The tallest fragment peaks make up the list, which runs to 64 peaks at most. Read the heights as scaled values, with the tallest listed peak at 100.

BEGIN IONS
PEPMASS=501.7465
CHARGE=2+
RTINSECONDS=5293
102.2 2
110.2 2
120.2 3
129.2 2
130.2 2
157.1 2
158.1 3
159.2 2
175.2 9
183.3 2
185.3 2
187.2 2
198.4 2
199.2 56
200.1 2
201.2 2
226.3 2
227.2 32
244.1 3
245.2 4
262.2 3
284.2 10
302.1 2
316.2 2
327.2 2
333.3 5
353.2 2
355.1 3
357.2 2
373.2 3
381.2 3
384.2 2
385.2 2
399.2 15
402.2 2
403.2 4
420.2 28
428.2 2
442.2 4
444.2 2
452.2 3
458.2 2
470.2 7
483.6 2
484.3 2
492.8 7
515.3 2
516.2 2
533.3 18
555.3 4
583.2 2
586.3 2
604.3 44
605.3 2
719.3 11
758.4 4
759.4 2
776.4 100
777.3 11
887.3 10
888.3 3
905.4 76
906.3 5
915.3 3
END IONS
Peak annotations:
175.2	y1
262.2	y2
333.3	y3
420.2	y4
533.3	y5
604.3	y6
719.3	y7
776.4	y8
905.4	y9
227.2	b2
284.2	b3
399.2	b4
470.2	b5
583.2	b6
158.1	y1-NH3
244.1	y2-H2O
245.2	y2-NH3
316.2	y3-NH3
402.2	y4-H2O
403.2	y4-NH3
515.3	y5-H2O
758.4	y8-H2O
381.2	b4-H2O
452.2	b5-H2O
199.2	a2
442.2	a5
555.3	a6
492.8	p-H2O 2+
605.3	y6 M+1
777.3	y8 M+1
906.3	y9 M+1
Candidate: PEGDAISASR [confident]
Modified residues: none | Precursor error: +0.7 ppm | Backbone bonds with an ion: 9 of 9 | Precursor neutral mass: 1001.478 Da | Termini: one end was not made by the enzyme | Residues whose order the peaks leave open: none

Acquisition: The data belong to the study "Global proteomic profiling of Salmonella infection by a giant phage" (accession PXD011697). The specimen is from Salmonella phage SPN3US. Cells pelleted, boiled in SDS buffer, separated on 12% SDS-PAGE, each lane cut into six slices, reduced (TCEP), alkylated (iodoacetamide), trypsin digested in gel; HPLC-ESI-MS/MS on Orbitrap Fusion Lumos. Experimental condition: material: cells; medium: M9CA medium with glucose. The peptides come from proteins digested with trypsin. Instrument: Orbitrap Fusion Lumos. Expect fragment mass errors of up to 0.5 m/z.